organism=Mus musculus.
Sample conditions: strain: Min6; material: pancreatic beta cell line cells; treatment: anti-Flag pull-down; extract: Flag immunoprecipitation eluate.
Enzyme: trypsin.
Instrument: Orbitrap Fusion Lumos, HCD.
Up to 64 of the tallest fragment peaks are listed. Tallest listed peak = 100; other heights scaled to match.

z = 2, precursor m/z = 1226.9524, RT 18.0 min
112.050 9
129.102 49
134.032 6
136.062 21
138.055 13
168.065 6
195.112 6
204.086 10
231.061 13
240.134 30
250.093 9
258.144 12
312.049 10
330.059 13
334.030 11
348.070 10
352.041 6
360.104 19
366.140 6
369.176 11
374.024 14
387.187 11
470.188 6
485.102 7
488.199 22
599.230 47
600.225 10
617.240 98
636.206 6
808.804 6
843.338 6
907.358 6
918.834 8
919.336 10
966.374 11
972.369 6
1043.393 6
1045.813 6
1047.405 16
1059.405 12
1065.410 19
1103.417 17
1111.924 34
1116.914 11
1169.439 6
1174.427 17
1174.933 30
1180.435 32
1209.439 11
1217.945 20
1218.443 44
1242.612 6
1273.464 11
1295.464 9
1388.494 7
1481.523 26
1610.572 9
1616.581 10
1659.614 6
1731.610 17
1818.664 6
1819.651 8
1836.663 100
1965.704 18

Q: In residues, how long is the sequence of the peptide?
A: It contains 22 residues.

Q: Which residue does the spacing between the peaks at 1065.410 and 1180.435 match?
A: Peak-to-peak difference 115.025; matches aspartate (D), residue mass 115.027.

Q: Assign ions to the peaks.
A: 636.21: y6 | 1065.41: y10 | 1180.44: y11 | 1295.46: y12 | 1481.52: y14 | 1610.57: y15 | 1836.66: y17 | 918.83: y17++ | 1965.70: y18 | 1047.41: y19++ | 1111.92: y20++ | 1169.44: y21++ | 231.06: b2 | 360.10: b3 | 488.20: b4 | 617.24: b5 | 843.34: b7 | 972.37: b8 | 1273.46: b11 | 1388.49: b12 | 1659.61: b14 | 966.37: b17++ | 1059.41: b19++ | 1116.91: b20++ | 1174.43: b21++ | 1818.66: y17-H2O | 1819.65: y17-NH3 | 1103.42: y20-NH3++ | 470.19: b4-H2O | 599.23: b5-H2O | 1217.95: precursor-H2O++ | 1218.44: precursor-NH3++ | 240.13: internal-EK-H2O | 258.14: internal-EK | 369.18: internal-EKE-H2O | 387.19: internal-EKE | 919.34: y17++ isotope | 1174.93: b21++ isotope

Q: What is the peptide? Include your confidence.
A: DDEKEPEEGEDDRDSANGEDDS
Reliability: 99%

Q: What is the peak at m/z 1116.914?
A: Ion b20++ is the peak at m/z 1116.914: the first 20 residues (DDEKEPEEGEDDRDSANGED), charge 2+.

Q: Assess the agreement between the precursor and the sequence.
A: The theoretical m/z is 1226.9526, which gives an error of -0.1 ppm.

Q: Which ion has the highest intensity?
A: The peak at m/z 1836.663 belongs to y17, i.e. the last 17 residues (PEEGEDDRDSANGEDDS), charge 1+.

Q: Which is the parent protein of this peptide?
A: Heterogeneous nuclear ribonucleoproteins C1/C2 (Hnrnpc, Q9Z204), residues 292 to 313.